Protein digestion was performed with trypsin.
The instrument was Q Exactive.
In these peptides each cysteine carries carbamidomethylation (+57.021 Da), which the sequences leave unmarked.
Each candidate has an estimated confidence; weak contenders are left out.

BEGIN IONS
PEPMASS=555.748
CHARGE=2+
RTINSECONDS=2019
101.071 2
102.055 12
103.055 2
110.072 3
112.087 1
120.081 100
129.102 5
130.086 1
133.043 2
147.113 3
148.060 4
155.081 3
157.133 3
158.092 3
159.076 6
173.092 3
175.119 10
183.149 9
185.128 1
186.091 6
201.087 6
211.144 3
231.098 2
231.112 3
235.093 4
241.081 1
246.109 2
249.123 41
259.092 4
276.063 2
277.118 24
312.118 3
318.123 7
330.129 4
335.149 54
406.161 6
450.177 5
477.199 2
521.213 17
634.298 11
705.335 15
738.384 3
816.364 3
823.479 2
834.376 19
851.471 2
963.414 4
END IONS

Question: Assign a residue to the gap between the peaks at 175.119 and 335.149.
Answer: Observed 160.030, residue mass 160.031, matched to cysteine (C) with carbamidomethylation.

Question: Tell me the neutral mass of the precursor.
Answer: By the relation M = (m/z − 1.00728) × 2, M is 1109.481 Da.

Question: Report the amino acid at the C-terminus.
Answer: That is arginine (R).

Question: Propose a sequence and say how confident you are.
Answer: FEEALADCR, 99%

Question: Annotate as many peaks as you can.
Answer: immonium E = 102.055 | immonium R-NH3 = 112.087 | immonium F = 120.081 | immonium C(cam) = 133.043 | int AL-CO = 157.133 | y1-NH3 = 158.092 | int EA-CO = 173.092 | y1 = 175.119 | int AL = 185.128 | int EA = 201.087 | int EE-CO = 231.098 | int EE-H2O = 241.081 | a2 = 249.123 | int EE = 259.092 | int DC = 276.063 | b2 = 277.118 | int EEA-H2O = 312.118 | y2-NH3 = 318.123 | int EEA = 330.129 | y2 = 335.149 | b3 = 406.161 | y3 = 450.177 | b4 = 477.199 | y4 = 521.213 | y5 = 634.298 | y6 = 705.335 | y7-H2O = 816.364 | y7 = 834.376 | y8 = 963.414

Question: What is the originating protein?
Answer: Phosphoglycerate kinase (pgk, Q31P73), residues 308 to 316.

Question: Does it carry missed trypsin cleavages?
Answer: No, none.

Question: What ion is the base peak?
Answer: m/z: 120.081 | Ion: immonium F | Description: the immonium ion of phenylalanine

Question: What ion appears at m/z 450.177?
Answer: m/z 450.177 is identified as y3, representing the last 3 residues (DCR), charge 1+.